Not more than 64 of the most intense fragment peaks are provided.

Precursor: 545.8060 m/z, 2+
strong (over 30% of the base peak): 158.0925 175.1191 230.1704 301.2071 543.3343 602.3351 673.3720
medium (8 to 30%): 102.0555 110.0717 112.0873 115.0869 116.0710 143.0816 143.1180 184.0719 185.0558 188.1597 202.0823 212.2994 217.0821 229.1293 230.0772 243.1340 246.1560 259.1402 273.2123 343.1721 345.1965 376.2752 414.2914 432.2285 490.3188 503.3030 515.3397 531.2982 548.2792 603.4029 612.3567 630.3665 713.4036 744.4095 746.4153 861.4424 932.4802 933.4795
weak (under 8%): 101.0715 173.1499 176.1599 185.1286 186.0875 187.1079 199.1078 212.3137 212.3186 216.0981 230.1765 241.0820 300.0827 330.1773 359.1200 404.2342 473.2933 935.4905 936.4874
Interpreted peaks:
y1	175.1191
y8	746.4153
b1	345.1965
b2	432.2285
b3	531.2982
b4	602.3351
b5	673.3720
b6	744.4095
y1-NH3	158.0925
y2-NH3	259.1402
y3-NH3	330.1773
a2	404.2342
a3	503.3030
immonium R-NH3	112.0873
cleaved tag	230.1704
First choice: [TMT6plex]-DSVAAAATR (confidence 95%)
Modified residues: a TMT 6/10/11-plex tag on the N-terminus
Precursor error: -0.6 ppm
Bond coverage: 7 of 8
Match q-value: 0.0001
Protein's organism: Drosophila melanogaster
Observed mass: 1089.597 Da
Residues the ladder does not order: A7-T8

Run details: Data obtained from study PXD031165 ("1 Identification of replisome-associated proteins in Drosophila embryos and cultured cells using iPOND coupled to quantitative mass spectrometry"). Source organism: Drosophila melanogaster. Cleaved with trypsin. Method used for fragmentation: HCD.